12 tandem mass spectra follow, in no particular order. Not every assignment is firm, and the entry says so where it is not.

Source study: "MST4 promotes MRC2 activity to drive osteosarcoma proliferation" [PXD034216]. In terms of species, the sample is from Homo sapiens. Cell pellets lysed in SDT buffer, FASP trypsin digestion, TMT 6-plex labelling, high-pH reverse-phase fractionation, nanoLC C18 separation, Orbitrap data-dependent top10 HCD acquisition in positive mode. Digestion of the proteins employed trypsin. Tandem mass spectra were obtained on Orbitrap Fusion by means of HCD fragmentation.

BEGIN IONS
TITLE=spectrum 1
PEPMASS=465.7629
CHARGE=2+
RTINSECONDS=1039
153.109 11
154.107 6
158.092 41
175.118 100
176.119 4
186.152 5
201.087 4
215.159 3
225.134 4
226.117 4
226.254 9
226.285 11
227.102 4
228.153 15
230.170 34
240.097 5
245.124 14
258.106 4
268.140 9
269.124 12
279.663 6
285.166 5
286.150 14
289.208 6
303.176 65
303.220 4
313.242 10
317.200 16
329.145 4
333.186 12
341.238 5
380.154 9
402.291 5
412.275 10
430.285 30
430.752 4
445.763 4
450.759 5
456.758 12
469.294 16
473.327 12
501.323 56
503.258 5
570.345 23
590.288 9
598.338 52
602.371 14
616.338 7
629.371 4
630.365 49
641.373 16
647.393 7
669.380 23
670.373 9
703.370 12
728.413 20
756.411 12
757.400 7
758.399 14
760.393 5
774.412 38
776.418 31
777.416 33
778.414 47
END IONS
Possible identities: no peptide assigned

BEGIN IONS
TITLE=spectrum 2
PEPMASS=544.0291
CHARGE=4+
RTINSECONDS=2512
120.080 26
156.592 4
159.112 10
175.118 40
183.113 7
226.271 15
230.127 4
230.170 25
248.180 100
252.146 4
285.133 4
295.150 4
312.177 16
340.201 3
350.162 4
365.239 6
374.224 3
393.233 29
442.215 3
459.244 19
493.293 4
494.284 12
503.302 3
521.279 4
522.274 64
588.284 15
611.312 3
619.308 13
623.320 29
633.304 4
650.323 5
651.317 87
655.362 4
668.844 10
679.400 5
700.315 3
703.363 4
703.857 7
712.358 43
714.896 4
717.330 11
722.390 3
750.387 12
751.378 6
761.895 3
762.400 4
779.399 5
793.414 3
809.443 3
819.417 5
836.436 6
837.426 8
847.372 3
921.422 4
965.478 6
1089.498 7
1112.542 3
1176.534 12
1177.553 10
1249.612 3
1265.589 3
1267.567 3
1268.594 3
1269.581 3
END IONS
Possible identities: none found

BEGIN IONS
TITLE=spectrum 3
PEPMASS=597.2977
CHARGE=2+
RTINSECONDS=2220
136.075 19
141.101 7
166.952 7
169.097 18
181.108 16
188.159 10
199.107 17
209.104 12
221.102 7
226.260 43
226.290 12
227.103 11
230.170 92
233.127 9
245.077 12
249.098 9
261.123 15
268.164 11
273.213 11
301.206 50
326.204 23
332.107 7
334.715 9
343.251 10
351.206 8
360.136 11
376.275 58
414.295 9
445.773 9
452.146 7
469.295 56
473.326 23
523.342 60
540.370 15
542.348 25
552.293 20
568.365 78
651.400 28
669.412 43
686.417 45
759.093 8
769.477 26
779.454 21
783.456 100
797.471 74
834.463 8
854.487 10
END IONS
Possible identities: unknown

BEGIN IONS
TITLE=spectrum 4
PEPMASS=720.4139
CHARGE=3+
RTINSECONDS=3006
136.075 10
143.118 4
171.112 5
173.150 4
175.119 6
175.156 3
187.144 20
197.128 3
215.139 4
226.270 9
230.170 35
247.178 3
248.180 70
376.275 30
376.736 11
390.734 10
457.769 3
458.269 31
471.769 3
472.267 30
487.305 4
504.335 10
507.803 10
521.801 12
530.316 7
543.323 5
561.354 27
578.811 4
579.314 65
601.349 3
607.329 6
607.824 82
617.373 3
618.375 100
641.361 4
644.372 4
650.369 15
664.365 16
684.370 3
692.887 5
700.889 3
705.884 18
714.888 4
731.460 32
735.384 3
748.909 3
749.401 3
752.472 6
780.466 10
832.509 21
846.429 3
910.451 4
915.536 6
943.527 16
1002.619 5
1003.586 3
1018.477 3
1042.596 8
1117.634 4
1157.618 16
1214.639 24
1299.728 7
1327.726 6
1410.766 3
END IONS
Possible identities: no reliable match

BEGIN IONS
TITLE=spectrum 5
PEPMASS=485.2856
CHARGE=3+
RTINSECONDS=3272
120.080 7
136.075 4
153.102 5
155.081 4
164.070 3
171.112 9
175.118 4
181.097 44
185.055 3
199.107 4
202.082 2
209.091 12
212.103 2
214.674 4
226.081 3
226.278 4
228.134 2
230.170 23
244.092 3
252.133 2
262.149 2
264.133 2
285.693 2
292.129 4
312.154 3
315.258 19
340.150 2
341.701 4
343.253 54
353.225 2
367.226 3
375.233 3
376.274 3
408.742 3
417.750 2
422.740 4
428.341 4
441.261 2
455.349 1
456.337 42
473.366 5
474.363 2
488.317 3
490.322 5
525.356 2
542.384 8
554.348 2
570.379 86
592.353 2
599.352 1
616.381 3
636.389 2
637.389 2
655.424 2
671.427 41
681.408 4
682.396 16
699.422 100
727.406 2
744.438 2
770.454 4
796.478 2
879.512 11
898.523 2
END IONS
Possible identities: no reliable match

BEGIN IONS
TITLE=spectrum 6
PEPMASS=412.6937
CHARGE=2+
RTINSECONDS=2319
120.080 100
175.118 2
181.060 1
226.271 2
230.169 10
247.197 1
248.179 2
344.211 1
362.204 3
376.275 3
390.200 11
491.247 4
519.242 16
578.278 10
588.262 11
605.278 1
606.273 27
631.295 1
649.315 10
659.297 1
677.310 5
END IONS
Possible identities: no confident match

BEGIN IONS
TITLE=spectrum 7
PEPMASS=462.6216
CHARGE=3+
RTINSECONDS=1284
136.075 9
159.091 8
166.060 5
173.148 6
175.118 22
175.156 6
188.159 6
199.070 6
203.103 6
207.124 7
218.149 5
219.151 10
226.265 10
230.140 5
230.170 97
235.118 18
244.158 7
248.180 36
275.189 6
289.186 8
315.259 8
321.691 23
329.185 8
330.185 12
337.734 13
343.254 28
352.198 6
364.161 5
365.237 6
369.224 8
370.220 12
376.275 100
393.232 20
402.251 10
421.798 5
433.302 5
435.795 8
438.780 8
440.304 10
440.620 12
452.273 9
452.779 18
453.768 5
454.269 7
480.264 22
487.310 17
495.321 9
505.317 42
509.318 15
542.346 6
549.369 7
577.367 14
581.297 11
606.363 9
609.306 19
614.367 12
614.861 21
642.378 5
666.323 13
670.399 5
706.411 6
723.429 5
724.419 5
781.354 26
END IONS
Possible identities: not identified

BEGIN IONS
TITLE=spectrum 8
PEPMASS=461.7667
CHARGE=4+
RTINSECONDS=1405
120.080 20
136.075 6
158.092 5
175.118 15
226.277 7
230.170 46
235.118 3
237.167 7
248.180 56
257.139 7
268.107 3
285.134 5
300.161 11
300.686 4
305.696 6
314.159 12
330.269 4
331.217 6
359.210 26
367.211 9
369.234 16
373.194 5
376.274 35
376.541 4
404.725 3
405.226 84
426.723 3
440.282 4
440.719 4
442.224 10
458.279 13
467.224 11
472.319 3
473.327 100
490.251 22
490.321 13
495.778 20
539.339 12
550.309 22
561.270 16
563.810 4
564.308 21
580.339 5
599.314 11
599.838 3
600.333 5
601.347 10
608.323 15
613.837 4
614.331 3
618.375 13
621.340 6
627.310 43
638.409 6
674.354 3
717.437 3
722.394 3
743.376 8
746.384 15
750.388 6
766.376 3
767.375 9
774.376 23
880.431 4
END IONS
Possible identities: none found

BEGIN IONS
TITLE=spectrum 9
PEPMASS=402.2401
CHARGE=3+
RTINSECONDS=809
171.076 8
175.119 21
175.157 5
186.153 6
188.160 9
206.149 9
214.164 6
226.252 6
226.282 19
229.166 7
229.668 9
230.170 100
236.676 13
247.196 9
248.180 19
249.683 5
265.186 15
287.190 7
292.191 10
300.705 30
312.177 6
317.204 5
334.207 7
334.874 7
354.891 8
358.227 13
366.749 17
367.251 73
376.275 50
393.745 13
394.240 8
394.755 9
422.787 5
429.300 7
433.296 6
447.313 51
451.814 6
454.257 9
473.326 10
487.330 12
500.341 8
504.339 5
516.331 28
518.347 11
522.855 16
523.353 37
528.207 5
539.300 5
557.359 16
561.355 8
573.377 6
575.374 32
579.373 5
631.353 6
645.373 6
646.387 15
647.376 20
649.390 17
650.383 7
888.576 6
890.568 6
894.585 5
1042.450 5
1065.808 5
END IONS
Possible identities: no peptide assigned

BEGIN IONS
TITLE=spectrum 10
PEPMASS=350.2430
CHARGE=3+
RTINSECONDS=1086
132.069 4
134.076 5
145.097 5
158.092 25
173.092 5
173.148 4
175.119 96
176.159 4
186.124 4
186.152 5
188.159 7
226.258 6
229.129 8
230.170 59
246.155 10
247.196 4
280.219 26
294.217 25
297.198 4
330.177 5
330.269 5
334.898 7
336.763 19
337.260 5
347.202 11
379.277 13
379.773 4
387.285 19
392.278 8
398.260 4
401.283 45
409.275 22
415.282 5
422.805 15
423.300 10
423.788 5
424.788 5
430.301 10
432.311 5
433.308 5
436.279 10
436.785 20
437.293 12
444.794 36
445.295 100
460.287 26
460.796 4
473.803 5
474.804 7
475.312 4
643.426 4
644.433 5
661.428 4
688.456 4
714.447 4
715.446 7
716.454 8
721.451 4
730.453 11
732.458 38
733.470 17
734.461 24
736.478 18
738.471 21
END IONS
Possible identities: not identified

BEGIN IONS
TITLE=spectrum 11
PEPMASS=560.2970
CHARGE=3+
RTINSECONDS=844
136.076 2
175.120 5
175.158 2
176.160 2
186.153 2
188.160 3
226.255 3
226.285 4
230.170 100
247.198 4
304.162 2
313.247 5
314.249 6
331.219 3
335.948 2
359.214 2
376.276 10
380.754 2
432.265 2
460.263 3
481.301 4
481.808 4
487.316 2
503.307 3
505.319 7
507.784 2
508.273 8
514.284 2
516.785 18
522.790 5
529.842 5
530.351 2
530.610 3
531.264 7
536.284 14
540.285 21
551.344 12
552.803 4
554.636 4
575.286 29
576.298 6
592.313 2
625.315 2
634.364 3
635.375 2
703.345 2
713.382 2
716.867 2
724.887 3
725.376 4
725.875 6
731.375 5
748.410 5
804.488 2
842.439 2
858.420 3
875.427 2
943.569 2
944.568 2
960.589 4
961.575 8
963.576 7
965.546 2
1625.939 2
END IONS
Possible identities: none found

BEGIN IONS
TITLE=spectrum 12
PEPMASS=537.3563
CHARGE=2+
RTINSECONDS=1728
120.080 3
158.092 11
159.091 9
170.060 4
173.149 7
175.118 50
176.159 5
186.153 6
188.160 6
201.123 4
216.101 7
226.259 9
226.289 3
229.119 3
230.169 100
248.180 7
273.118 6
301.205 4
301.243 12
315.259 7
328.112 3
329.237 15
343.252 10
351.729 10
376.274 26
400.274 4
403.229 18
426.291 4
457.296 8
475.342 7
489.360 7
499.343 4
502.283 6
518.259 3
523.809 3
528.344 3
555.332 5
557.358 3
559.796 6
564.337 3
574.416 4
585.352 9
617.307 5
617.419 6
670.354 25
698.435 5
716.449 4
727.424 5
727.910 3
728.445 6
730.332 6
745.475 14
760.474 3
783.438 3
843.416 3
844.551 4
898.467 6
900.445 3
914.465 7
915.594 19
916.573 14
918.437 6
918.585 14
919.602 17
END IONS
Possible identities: no confident match